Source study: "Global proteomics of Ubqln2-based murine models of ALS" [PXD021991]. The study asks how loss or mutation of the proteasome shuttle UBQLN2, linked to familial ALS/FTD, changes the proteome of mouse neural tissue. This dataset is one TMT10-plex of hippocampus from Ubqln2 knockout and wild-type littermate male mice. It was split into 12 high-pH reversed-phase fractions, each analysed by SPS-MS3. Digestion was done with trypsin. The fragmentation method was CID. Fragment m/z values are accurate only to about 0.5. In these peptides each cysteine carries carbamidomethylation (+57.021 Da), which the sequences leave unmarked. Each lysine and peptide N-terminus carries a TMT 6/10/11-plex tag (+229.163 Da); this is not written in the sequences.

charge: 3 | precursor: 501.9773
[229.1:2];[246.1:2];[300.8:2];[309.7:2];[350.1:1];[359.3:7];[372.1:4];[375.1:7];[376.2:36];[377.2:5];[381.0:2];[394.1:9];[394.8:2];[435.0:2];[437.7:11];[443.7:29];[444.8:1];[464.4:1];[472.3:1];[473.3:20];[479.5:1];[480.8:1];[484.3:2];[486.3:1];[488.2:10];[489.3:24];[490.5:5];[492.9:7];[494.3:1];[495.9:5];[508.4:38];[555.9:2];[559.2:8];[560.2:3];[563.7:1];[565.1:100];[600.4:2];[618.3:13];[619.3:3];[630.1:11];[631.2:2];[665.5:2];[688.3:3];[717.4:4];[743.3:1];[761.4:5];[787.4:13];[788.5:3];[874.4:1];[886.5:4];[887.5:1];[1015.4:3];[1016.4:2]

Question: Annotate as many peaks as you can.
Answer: 376.2 y1+ | 377.2 y1+ 13C | 394.1 b6++ | 437.7 y6++ | 443.7 b7++ | 488.2 y7++ | 489.3 y2+ | 495.9 precursor-H2O+++ | 508.4 b8++ | 565.1 b9++ | 618.3 y3+ | 619.3 y3+ 13C | 688.3 b5+ | 717.4 y4+ | 787.4 b6+ | 788.5 b6+ 13C | 886.5 b7+ | 887.5 b7+ 13C | 1015.4 b8+ | 1016.4 b8+ 13C

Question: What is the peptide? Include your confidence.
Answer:
* NVSTGVVELK (prob. 99%)

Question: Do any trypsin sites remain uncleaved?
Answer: None were missed.

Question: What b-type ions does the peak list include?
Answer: b5, b6, b7, b8 and b9.

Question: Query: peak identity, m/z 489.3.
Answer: m/z 489.3 = y2+; the last 2 residues (LK), charge 1+.